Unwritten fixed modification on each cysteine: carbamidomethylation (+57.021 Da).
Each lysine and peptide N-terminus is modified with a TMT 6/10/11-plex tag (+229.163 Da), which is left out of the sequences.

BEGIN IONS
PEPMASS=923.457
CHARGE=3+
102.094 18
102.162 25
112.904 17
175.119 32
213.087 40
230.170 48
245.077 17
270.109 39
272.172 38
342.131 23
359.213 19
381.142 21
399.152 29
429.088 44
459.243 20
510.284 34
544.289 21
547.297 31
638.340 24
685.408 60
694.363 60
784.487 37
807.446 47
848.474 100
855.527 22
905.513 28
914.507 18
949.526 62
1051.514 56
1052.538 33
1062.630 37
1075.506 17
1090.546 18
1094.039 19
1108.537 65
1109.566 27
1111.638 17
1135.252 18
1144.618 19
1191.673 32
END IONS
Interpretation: ESTFLDEGPDEQEITPLQHTPR
Match probability: 99%
Calculated mass: 2767.3504 Da
Measured neutral mass: 2767.349 Da
Fragment matches: 848.474 = y7, 1108.537 = b8, 949.526 = y8, 694.363 = b4, 1051.514 = b7, 230.170 = tag ion, 807.446 = b5, 213.087 = int(PD), 270.109 = int(GPD), 272.172 = y2, 510.284 = y4, 175.119 = y1, 547.297 = b3, 399.152 = int(DEGP), 638.340 = y5, 342.131 = int(PDE), 359.213 = b1, 245.077 = int(DE)

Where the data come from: The sample material stems from Rattus norvegicus. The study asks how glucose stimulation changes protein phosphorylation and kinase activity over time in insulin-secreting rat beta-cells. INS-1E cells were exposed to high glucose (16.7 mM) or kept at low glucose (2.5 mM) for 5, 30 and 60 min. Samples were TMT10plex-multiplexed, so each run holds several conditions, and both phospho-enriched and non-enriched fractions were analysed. Sample details: strain: INS-1E; material: cell lysate; medium: Krebs-Ringer bicarbonate HEPES buffer; multiplexed conditions: high glucose 16.7 mM and low glucose 2.5 mM at 5, 30 and 60 min. Digestion was done with trypsin. The mass spectrometer was LTQ Orbitrap Elite.